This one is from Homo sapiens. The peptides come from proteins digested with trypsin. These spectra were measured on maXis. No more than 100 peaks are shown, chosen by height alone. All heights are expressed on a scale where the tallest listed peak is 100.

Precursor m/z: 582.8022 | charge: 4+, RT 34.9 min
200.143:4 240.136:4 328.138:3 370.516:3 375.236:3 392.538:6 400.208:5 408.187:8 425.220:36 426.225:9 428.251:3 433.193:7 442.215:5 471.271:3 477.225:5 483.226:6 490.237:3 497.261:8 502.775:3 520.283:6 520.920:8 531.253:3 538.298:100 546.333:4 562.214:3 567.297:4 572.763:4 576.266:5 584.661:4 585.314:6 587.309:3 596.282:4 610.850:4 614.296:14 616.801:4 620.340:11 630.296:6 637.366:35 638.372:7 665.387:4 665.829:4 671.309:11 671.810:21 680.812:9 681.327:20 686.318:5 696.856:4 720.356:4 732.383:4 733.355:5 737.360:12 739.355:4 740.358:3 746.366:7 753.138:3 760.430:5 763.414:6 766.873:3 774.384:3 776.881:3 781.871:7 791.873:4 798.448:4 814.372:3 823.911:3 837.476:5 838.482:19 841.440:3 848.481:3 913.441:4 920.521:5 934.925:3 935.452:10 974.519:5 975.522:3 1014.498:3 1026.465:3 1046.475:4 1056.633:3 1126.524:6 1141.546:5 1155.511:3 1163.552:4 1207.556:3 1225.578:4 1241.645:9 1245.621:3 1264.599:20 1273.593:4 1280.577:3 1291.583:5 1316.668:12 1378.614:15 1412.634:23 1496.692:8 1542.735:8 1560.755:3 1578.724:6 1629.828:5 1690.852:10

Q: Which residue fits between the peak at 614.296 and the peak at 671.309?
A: A gap of 57.013 fits glycine (G), residue mass 57.021.

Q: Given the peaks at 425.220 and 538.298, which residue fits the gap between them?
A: Difference 113.078, in line with leucine or isoleucine (L/I) (residue mass 113.084).

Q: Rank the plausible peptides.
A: EFSHLGKEDFTSLSLVLYSR [near certain, 99%]

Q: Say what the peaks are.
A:
y3	425.220
y4	538.298
y5	637.366
y7	837.476
b5	614.296
b6	671.309
b7++	400.208
b11	1291.583
b12	1378.614
b13++	746.366
b14	1578.724
y3-NH3	408.187
y4-H2O	520.283
y5-NH3	620.340
y17-NH3++	974.519
b5-H2O	596.282
b9-NH3	1026.465
b11-H2O	1273.593
b12-H2O++	680.812
b13-H2O++	737.360
b14-H2O	1560.755
internal LGKE	428.251
y3 13C	426.225
y5 13C	638.372

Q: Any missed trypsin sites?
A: After K7; 1 in total.

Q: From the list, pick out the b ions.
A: b5, b6, b7, b11, b12, b13 and b14.

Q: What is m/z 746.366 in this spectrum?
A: The ion b13++ gives the peak at m/z 746.366; it corresponds to the first 13 residues (EFSHLGKEDFTSL), charge 2+.

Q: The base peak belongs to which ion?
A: m/z 538.298 is y4: the last 4 residues (LYSR), charge 1+.